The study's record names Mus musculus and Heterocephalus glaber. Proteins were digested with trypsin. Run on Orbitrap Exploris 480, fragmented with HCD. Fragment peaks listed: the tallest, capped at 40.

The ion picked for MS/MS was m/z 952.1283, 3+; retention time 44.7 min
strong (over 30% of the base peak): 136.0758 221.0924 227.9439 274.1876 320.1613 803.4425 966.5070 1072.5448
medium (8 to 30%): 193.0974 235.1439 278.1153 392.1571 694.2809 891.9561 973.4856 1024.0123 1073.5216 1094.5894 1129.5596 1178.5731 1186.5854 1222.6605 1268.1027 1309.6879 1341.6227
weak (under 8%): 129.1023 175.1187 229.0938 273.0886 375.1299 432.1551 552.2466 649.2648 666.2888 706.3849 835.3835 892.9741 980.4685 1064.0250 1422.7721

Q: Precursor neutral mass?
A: 2853.363 Da, i.e. (m/z − 1.00728) × 3.

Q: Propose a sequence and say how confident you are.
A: GYVYNNPTYGSSELSQKYPGFLDVR
Estimated probability: 0.99
Other candidates: none found

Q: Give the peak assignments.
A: Imm-Y = 136.0758 | y1 = 175.1187 | a2 = 193.0974 | b2 = 221.0924 | int NN = 229.0938 | y2 = 274.1876 | int YN = 278.1153 | b3 = 320.1613 | int YNN = 392.1571 | b6-NH3 = 694.2809 | y6 = 706.3849 | y7 = 803.4425 | y16²⁺ = 891.9561 | y8 = 966.5070 | y17²⁺ = 973.4856 | y18²⁺ = 1024.0123 | y19-NH3²⁺ = 1064.0250 | y19²⁺ = 1072.5448 | y9 = 1094.5894 | y20²⁺ = 1129.5596 | y21²⁺ = 1186.5854 | y10 = 1222.6605 | y22²⁺ = 1268.1027 | y11 = 1309.6879 | y12 = 1422.7721

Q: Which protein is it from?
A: Arylacetamide deacetylase (LOC101706048, G5C109, Heterocephalus glaber), residues 294 to 318.

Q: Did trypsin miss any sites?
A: 1, C-terminal to K17.